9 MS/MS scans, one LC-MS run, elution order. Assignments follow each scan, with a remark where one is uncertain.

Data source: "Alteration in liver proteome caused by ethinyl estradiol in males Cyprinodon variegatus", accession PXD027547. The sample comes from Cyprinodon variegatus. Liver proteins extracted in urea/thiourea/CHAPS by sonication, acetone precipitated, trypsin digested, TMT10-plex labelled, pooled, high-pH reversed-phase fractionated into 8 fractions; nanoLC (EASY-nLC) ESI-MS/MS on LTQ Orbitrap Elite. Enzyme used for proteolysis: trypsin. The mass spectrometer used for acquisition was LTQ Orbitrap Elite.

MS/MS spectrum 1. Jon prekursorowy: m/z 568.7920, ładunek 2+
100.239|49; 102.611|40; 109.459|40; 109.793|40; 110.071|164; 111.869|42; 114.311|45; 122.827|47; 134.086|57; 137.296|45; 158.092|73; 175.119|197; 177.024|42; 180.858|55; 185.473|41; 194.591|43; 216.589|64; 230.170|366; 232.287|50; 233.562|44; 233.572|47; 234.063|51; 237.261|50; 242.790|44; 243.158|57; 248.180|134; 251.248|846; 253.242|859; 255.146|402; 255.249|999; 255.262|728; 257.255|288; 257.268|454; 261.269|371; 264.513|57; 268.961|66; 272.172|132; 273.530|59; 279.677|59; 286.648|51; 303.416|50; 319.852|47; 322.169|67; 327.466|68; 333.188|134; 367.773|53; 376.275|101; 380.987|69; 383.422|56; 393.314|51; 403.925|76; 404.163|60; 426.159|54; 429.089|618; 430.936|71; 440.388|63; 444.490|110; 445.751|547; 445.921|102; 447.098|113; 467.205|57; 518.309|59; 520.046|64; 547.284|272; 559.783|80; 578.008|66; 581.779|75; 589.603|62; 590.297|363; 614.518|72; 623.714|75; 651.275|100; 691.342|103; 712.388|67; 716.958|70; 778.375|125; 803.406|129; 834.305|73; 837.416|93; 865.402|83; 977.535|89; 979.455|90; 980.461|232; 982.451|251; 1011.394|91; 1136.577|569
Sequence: (tmt)-GSTDTSSPR (prob. 0.65)
Observed mass: 1135.569 Da
Labelled peaks: 158.092 = y1-NH3; 175.119 = y1; 230.170 = intact tag; 255.146 = y2-NH3; 272.172 = y2; 547.284 = y5; 559.783 = p-H2O++; 590.297 = b4; 691.342 = b5; 778.375 = b6; 837.416 = a7; 865.402 = b7; 1136.577 = p

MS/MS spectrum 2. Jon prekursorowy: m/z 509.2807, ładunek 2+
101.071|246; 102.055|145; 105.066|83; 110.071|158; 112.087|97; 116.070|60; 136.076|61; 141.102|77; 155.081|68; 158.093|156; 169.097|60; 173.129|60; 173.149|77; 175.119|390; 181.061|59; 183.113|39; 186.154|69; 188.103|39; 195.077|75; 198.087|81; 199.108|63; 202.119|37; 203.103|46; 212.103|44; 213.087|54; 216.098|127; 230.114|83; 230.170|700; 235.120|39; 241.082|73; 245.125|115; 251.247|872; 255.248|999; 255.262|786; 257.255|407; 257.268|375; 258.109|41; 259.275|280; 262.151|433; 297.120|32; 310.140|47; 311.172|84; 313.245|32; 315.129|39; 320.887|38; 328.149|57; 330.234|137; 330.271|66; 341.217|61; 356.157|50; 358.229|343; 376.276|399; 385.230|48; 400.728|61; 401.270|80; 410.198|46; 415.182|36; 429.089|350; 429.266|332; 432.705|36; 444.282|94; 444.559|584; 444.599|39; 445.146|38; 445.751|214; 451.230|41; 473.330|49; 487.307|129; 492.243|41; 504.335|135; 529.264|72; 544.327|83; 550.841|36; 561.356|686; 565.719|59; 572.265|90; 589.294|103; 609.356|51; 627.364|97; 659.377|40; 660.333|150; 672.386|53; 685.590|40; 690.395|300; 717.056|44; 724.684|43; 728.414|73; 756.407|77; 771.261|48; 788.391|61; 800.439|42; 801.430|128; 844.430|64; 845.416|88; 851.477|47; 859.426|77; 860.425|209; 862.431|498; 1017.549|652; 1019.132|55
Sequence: (tmt)-QAPTESR (prob. 0.85)
Formula: C39[13C]4H73N12[15N]O15 | Theoretical neutral mass: 1016.5454 Da | Mass error: +1.5 ppm | Explained intensity: 29% | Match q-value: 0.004 | Observed mass: 1016.547 Da
Labelled peaks: 101.071 = Imm-Q; 102.055 = Imm-E; 112.087 = Imm-R-NH3; 158.093 = y1-NH3; 175.119 = y1; 230.170 = intact tag; 245.125 = y2-NH3; 262.151 = y2; 330.234 = a1; 358.229 = b1; 401.270 = a2; 429.266 = b2; 492.243 = y4; 572.265 = y5-NH3; 589.294 = y5; 609.356 = b4-H2O; 627.364 = b4; 660.333 = y6; 728.414 = a5; 756.407 = b5; 1017.549 = p

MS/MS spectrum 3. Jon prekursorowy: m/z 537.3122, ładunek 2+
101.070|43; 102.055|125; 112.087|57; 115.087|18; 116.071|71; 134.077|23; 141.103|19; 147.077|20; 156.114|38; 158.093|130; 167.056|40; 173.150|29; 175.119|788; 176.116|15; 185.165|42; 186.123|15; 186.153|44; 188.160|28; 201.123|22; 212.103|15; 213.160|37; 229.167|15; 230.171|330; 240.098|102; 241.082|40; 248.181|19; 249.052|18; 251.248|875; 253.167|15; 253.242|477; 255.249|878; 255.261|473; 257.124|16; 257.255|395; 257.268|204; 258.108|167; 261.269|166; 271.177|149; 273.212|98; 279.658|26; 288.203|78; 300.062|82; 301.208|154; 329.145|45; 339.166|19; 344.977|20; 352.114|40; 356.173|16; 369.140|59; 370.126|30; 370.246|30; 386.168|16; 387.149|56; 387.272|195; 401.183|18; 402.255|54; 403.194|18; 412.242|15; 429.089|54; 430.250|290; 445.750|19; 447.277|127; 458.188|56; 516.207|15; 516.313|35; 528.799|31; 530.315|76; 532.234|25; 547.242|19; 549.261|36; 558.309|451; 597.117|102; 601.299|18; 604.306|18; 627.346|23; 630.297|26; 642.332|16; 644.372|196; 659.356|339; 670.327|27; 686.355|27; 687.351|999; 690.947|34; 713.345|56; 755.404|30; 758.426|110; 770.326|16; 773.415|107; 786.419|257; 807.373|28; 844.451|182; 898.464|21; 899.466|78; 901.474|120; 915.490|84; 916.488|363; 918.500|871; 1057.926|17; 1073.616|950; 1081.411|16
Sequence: (tmt)-AEQEVLR (prob. 0.95)
Formula: C43[13C]4H81N12[15N]O15 | Theoretical neutral mass: 1072.6080 Da | Mass error: +1.8 ppm | Explained intensity: 47% | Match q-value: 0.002 | Observed mass: 1072.610 Da
Labelled peaks: 101.070 = Imm-Q; 102.055 = Imm-E; 112.087 = Imm-R-NH3; 158.093 = y1-NH3; 175.119 = y1; 230.171 = intact tag; 271.177 = y2-NH3; 273.212 = a1; 288.203 = y2; 301.208 = b1; 369.140 = int. EQE-H2O; 370.246 = y3-NH3; 387.149 = int. EQE; 387.272 = y3; 402.255 = a2; 412.242 = b2-H2O; 430.250 = b2; 516.313 = y4; 528.799 = p-NH3++; 530.315 = a3; 558.309 = b3; 627.346 = y5-NH3; 644.372 = y5; 659.356 = a4; 670.327 = b4-NH3; 687.351 = b4; 755.404 = y6-H2O; 758.426 = a5; 773.415 = y6; 786.419 = b5; 1073.616 = p

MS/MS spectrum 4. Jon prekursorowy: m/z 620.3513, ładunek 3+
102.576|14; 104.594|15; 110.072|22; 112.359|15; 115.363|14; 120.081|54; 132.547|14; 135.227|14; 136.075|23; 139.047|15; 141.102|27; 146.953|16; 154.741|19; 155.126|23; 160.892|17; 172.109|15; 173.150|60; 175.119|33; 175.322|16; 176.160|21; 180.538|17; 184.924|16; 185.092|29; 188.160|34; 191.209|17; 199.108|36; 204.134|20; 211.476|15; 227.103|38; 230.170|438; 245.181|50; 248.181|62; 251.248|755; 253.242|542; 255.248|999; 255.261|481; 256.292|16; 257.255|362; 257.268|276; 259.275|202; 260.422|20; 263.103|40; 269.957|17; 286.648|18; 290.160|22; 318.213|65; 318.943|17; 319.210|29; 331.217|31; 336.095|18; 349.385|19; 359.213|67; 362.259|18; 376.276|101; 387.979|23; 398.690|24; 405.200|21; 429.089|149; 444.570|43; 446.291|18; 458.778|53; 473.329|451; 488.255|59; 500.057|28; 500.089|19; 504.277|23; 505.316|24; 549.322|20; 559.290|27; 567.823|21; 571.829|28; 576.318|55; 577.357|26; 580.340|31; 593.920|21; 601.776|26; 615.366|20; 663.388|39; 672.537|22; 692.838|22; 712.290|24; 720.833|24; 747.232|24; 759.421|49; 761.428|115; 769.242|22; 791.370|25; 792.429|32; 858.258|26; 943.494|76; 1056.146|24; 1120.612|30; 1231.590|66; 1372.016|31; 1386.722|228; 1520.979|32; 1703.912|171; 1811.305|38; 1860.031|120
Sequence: (tmt)-EEAK(tmt)PEEDPK(tmt) (prob. 0.85)
Formula: C73[13C]12H138N15[15N]3O27 | Theoretical neutral mass: 1858.0292 Da | Mass error: +1.5 ppm | Explained intensity: 20% | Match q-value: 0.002 | Observed mass: 1858.032 Da
Labelled peaks: 230.170 = intact tag; 331.217 = a1; 359.213 = b1; 376.276 = y1; 458.778 = b4++; 473.329 = y2; 488.255 = b2; 559.290 = b3; 571.829 = b6++; 943.494 = y6; 1386.722 = b8

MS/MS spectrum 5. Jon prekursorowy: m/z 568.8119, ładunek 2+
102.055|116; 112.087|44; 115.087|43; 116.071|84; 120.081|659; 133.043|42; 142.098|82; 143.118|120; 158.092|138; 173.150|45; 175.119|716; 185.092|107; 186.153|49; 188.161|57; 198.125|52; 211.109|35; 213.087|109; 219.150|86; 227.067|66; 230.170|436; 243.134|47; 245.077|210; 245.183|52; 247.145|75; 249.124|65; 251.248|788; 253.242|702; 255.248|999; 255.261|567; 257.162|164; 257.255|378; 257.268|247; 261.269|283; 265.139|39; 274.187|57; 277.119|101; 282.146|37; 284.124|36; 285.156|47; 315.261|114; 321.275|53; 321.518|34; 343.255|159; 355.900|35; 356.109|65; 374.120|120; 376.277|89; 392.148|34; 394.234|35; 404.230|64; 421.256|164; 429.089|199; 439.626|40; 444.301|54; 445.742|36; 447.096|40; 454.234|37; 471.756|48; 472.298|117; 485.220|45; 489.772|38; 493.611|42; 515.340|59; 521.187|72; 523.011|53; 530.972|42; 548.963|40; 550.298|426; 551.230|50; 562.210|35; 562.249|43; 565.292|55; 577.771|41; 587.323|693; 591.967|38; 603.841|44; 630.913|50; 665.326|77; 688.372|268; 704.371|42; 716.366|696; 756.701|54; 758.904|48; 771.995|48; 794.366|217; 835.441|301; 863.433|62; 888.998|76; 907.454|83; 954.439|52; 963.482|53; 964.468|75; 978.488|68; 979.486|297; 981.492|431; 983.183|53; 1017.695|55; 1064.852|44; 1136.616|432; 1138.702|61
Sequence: (tmt)-LEDEFVR (prob. 0.90)
Formula: C48[13C]4H82N11[15N]O16 | Theoretical neutral mass: 1135.6076 Da | Mass error: +1.4 ppm | Explained intensity: 43% | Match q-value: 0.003 | Observed mass: 1135.609 Da
Labelled peaks: 102.055 = Imm-E; 112.087 = Imm-R-NH3; 120.081 = Imm-F; 158.092 = y1-NH3; 175.119 = y1; 230.170 = intact tag; 257.162 = y2-NH3; 274.187 = y2; 315.261 = a1; 343.255 = b1; 356.109 = int. EDE-H2O; 374.120 = int. EDE; 392.148 = int. DEF; 404.230 = y3-NH3; 421.256 = y3; 444.301 = a2; 472.298 = b2; 521.187 = int. EDEF; 550.298 = y4; 587.323 = b3; 665.326 = y5; 688.372 = a4; 716.366 = b4; 794.366 = y6; 835.441 = a5; 863.433 = b5; 1136.616 = p

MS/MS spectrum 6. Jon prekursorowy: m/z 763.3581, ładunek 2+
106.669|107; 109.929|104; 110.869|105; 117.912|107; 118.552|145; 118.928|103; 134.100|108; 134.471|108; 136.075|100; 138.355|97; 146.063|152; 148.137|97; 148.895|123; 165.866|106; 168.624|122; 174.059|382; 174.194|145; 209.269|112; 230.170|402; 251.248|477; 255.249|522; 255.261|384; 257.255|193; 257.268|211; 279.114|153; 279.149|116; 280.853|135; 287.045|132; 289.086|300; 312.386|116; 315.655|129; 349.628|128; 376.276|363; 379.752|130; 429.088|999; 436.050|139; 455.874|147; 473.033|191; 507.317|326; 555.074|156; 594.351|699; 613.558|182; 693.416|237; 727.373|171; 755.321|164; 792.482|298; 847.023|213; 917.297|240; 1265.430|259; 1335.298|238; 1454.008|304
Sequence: (ac)-MDSDNEVVSMK(tmt) (prob. 0.95)
Formula: C59[13C]4H105N14[15N]O24S2 | Theoretical neutral mass: 1524.7003 Da | Mass error: +0.9 ppm | Explained intensity: 28% | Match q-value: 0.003 | Observed mass: 1524.702 Da
Labelled peaks: 146.063 = a1; 174.059 = b1; 230.170 = intact tag; 289.086 = b2; 376.276 = y1; 507.317 = y2; 594.351 = y3; 693.416 = y4; 792.482 = y5

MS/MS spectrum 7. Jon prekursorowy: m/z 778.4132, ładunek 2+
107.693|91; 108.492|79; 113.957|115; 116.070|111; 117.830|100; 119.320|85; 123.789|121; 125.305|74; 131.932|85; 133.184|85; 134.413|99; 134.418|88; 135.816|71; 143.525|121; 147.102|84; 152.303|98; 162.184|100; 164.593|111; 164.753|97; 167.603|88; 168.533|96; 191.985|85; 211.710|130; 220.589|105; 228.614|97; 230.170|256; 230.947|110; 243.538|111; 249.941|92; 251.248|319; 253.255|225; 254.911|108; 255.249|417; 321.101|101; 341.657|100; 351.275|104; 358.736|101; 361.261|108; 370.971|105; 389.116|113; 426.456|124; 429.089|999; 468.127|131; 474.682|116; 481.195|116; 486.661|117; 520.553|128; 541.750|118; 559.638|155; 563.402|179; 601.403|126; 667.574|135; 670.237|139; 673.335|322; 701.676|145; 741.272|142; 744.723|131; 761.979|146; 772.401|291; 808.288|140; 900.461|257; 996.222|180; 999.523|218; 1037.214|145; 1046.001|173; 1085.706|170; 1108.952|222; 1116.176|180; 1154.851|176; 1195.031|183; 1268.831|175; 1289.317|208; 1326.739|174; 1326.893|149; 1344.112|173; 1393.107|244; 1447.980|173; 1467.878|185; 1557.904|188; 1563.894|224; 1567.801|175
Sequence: (tmt)-QEGEVQVINVDP (prob. 0.65)
Observed mass: 1554.812 Da
Labelled peaks: 116.070 = y1; 230.170 = intact tag; 673.335 = b4; 772.401 = b5; 900.461 = b6; 999.523 = b7

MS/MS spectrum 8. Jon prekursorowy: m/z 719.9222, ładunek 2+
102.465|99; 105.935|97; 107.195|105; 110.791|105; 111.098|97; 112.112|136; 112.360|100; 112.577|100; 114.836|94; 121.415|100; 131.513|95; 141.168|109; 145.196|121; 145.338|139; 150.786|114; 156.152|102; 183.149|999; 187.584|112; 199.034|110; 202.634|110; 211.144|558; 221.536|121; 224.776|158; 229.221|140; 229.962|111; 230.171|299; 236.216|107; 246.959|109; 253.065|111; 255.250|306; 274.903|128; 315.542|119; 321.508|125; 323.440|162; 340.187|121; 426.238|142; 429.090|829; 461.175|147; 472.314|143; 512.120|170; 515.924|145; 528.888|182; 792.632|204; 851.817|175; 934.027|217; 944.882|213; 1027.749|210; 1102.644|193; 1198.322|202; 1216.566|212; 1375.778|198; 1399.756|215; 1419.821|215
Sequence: unassigned
Observed mass: 1437.830 Da

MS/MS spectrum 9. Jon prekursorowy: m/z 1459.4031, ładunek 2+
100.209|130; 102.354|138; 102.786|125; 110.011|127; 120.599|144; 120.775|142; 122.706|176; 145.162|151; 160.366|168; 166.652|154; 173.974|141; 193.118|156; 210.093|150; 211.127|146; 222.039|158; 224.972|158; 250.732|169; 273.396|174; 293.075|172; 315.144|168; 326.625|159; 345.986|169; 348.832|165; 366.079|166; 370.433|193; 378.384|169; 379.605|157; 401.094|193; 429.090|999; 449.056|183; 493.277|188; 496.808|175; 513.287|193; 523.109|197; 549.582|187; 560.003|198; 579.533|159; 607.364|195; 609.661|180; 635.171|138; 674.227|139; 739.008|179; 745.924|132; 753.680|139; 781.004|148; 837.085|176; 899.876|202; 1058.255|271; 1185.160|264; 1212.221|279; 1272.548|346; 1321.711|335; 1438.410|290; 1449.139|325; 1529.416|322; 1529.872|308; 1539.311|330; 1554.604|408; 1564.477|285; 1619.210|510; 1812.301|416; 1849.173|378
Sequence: unassigned
Observed mass: 2916.792 Da